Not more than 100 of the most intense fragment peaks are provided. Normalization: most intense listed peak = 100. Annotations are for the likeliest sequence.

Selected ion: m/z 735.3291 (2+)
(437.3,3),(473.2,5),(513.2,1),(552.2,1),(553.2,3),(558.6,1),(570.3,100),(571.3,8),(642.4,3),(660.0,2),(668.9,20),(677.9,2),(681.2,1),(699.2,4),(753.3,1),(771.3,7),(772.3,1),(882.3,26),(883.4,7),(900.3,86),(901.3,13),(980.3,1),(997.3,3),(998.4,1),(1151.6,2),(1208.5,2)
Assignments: {"y5": 473.2, "b4": 513.2, "y6-H2O": 552.2, "y6-NH3": 553.2, "y6": 570.3, "y6 iso1": 571.3, "b5": 642.4, "b12 2+": 668.9, "y7-H2O": 681.2, "y7": 699.2, "b6-H2O": 753.3, "b6": 771.3, "b6 iso1": 772.3, "b7-H2O": 882.3, "b7": 900.3, "b7 iso1": 901.3, "b8": 997.3, "b8 iso1": 998.4, "b10": 1151.6, "b11": 1208.5}
Peptide matches:
1) ERLNEEEPPGGQD (very high, 99%)
Modified residues: none
Molecular formula: C59H92N18O26
Theoretical neutral mass: 1468.6430 Da
Explained intensity: 95%
Cleavages seen: 8 of 12
From protein: E3 ubiquitin-protein ligase RNF26 (RNF26, Q9BY78)
Order not shown by the fragments: E1-N4, P9-G10

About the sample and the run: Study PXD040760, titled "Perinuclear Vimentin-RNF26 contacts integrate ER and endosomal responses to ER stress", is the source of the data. Biological source: Homo sapiens. The study asks how the ER-embedded ubiquitin ligase RNF26 and vimentin filaments anchor the perinuclear ER and endosomes. Proteins pulled down with the GST-tagged RNF26 cytoplasmic tail were separated by SDS-PAGE. Selected silver-stained bands, and the same gel regions in the GST control lane, were cut out and identified by LC-MS. Sample conditions: material: gel band from GST pull-down; extract: in-gel tryptic digest of silver-stained SDS-PAGE band. Peptides were produced with trypsin as the protease. Fragmentation: CID; instrument: LTQ FT Ultra. Expect fragment mass errors of up to 0.5 m/z.